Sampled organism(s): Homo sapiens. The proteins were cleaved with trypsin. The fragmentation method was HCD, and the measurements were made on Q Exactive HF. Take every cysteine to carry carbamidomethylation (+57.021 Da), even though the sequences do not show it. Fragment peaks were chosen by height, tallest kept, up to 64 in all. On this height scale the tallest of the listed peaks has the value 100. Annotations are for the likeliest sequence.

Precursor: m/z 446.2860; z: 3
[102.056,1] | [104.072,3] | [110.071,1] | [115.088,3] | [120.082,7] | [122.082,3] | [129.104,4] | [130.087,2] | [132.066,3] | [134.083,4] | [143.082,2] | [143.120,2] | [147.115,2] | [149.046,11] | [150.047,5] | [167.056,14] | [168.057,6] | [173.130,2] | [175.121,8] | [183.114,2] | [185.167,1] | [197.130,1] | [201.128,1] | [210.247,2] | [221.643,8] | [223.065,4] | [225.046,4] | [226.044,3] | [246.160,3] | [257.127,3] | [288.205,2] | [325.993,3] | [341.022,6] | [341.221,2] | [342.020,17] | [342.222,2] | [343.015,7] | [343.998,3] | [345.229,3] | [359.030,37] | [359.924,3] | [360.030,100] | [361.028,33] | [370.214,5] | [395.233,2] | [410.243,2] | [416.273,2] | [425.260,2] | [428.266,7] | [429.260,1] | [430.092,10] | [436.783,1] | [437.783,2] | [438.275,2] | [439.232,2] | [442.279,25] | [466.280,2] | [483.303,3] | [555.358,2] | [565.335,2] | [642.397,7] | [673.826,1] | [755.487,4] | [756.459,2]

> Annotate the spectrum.
442.279 (y4) | 175.121 (y1) | 221.643 (y4^2+) | 642.397 (y6) | 370.214 (b4) | 755.487 (y7) | 483.303 (b5) | 246.160 (y2) | 115.088 (a2) | 345.229 (y3) | 257.127 (b3) | 555.358 (y5) | 565.335 (b6-NH3) | 143.082 (b2) | 425.260 (y4-NH3)

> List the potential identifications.
AANLIVLSLPVAR, 0.99

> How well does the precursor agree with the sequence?
The calculated m/z equals 446.2819; accordingly, the error equals +9.2 ppm.

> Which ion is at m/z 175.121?
Ion: y1. m/z: 175.121. Corresponds to the last residue (R), charge 1+.

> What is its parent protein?
Solute carrier family 12 member 1 (SLC12A1, Q13621), residues 1049 to 1061.

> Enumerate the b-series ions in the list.
b2, b3, b4 and b5.